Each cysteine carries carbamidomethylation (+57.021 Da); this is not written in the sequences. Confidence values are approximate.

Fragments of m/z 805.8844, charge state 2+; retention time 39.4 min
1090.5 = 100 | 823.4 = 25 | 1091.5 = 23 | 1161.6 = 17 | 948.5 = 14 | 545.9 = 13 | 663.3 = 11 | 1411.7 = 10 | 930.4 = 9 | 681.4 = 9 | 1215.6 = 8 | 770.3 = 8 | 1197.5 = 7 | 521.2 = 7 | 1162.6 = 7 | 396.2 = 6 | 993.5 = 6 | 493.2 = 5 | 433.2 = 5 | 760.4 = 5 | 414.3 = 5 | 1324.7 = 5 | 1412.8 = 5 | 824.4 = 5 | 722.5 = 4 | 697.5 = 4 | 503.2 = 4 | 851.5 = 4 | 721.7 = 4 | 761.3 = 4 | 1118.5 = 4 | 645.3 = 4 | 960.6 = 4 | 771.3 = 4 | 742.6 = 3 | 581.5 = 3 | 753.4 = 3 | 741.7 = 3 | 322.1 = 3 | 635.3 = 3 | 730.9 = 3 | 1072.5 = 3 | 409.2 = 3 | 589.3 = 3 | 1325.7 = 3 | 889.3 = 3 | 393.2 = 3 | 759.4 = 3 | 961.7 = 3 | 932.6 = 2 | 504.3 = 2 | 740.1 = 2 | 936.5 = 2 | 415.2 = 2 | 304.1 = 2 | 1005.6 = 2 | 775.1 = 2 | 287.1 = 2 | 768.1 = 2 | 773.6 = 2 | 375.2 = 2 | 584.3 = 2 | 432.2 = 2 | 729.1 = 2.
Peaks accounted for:
635.3	y6
722.5	y7
823.4	y8
936.5	y9
993.5	y10
1090.5	y11
545.9	y11²⁺
1161.6	y12
1324.7	y13
663.3	y13²⁺
1411.7	y14
287.1	b3
521.2	b5
889.3	b9
1072.5	y11-H2O
432.2	b4-H2O
503.2	b5-H2O
493.2	a5
760.4	a8
948.5	a10
824.4	y8 iso1
1091.5	y11 iso1
1162.6	y12 iso1
1325.7	y13 iso1
1412.8	y14 iso1
Assignment: AQSYAPGITSSDSQAK
Estimated probability: 0.99
PTMs: none | Chemical formula: C67H107N19O27 | Calculated monoisotopic mass: 1609.7584 Da | Explained intensity: 66% | Bonds covered: 9 of 15 | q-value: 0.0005 | Species: Mesomycoplasma hyopneumoniae

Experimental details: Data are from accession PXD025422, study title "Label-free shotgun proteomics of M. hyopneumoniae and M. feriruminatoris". The study covers Mesomycoplasma hyopneumoniae 232 and Mycoplasma feriruminatoris. Sample details: strain: 232; material: cells; medium: Hayflick medium without glucose with 0.5% sodium pyruvate; time: 48 h growth. The peptides come from proteins digested with trypsin. The fragmentation method was CID, and the measurements were made on LTQ Orbitrap Velos. Fragment masses are of low resolution, good to about 0.5 m/z.